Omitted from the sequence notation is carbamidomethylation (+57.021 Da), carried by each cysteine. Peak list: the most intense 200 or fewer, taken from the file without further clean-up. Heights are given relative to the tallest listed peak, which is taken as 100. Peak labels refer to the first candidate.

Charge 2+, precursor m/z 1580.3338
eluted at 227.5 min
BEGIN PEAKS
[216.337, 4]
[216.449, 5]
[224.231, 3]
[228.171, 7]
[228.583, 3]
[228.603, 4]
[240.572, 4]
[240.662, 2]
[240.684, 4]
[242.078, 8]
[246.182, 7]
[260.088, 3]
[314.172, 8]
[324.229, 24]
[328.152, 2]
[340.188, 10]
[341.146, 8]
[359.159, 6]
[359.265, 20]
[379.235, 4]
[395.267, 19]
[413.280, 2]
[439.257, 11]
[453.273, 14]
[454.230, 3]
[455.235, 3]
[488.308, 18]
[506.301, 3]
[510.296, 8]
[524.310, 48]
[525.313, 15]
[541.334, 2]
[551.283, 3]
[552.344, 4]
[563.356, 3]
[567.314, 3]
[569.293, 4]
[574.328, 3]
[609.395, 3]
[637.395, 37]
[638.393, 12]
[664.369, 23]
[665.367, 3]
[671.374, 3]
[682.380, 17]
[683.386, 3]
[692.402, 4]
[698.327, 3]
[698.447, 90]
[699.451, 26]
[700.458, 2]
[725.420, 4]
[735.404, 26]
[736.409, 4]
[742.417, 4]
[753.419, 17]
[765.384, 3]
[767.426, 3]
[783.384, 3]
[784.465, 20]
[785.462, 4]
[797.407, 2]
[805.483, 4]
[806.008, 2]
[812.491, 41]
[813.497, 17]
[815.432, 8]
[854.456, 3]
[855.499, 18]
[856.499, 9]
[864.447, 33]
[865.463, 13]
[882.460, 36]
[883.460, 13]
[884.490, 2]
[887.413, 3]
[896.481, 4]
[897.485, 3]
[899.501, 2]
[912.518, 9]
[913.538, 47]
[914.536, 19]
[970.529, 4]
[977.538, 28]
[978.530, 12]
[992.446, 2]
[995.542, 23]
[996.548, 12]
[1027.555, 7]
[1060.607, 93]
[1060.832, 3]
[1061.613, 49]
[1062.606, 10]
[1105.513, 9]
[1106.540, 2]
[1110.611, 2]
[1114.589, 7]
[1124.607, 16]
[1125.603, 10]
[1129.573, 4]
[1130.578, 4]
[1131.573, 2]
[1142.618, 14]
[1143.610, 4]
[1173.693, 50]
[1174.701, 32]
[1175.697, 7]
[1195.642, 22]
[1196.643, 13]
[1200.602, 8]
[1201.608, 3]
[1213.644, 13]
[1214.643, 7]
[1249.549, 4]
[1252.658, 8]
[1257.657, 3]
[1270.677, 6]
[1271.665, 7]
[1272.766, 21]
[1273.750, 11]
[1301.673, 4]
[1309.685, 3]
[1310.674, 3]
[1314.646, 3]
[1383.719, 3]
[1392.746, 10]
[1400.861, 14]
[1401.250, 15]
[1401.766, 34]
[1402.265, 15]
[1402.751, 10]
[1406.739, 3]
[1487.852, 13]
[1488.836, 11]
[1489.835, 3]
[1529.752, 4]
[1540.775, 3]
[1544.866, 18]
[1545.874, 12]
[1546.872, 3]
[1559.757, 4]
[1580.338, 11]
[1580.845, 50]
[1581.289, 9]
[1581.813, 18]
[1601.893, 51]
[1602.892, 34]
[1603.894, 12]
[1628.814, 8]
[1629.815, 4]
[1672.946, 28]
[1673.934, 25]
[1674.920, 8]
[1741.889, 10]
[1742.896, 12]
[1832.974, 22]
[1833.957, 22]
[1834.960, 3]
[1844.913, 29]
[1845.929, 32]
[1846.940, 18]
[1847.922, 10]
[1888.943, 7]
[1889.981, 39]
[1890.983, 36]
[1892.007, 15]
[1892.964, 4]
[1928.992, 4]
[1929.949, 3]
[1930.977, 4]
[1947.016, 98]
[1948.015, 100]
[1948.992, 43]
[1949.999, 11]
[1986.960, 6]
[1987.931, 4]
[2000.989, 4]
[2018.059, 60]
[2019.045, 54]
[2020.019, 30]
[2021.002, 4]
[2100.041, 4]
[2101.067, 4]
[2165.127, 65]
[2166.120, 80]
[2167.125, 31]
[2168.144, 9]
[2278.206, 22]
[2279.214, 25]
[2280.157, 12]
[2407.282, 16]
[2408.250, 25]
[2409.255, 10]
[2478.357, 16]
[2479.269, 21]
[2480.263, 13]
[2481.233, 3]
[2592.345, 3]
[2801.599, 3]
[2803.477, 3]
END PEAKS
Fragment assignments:
246.182,y2 +VK
359.265,y3 +I
488.308,y4 +E
698.447,y6 +PL
812.491,y7 +N
913.538,y8 +T
1060.607,y9 +F
1173.693,y10 +I
1272.766,y11 +V
1487.852,y13 +SQ
1544.866,y14 +G
1601.893,y15 +G
1672.946,y16 +A
1832.974,y17 +C
1889.981,y18 +G
1947.016,y19 +G
2018.059,y20 +A
2165.127,y21 +F
2278.206,y22 +I
2407.282,y23 +E
1401.250,y27++
260.088,b3 +DGS
359.159,b4 +V
569.293,b6 +PL
682.380,b7 +L
753.419,b8 +A
882.460,b9 +E
995.542,b10 +I
1142.618,b11 +F
1213.644,b12 +A
1270.677,b13 +G
1986.960,b21
2100.041,b22 +I
228.171,y2-H2O
1928.992,y19-H2O
1929.949,y19-NH3
2000.989,y20-NH3
1130.578,y22-H2O++
1392.746,y27-NH3++
242.078,b3-H2O
341.146,b4-H2O
551.283,b6-H2O
664.369,b7-H2O
735.404,b8-H2O
864.447,b9-H2O
977.538,b10-H2O
1124.607,b11-H2O
1195.642,b12-H2O
1252.658,b13-H2O
1309.685,b14-H2O
1540.775,b16-H2O
725.420,a8
1580.338,parent++
314.172,internal-LAE
324.229,internal-PLL
340.188,internal-PLE
395.267,internal-PLLA
453.273,internal-PLEI
454.230,internal-NPLE
524.310,internal-PLLAE
552.344,internal-PLEIV
637.395,internal-PLLAEI
525.313,internal-PLLAE 13C
638.393,internal-PLLAEI 13C
665.367,b7-H2O 13C
683.386,b7 13C
699.451,y6 13C
700.458,y6 13C2
736.409,b8-H2O 13C
813.497,y7 13C
883.460,b9 13C
914.536,y8 13C
996.548,b10 13C
1061.613,y9 13C
1125.603,b11-H2O 13C
1174.701,y10 13C
1175.697,y10 13C2
1196.643,b12-H2O 13C
1214.643,b12 13C
1545.874,y14 13C
1546.872,y14 13C2
1602.892,y15 13C
1603.894,y15 13C2
1890.983,y18 13C
1948.015,y19 13C
2166.120,y21 13C
2167.125,y21 13C2
2168.144,y21 13C3
2279.214,y22 13C
Potential peptides: {"DGSVPLLAEIFAGGCAGGSQVIFTNPLEIVK": "highly likely, 90%"}
Modified residues: only the fixed ones; Molecular formula: C142H227N35O44S; Precursor error: +6.6 ppm; Share of listed intensity explained: 67%; Bond coverage: 24 of 30; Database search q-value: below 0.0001; From protein: Electrogenic aspartate/glutamate antiporter SLC25A13, mitochondrial (Slc25a13, Q9QXX4); Location: 424-454

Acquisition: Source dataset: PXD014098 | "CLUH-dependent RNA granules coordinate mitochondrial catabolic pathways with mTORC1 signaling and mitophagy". Sample species: Mus musculus. Recorded for this sample: material: primary hepatocytes; genotype: liver-specific Cluh knockout. Digestion enzyme: trypsin. Instrument: Q Exactive, HCD.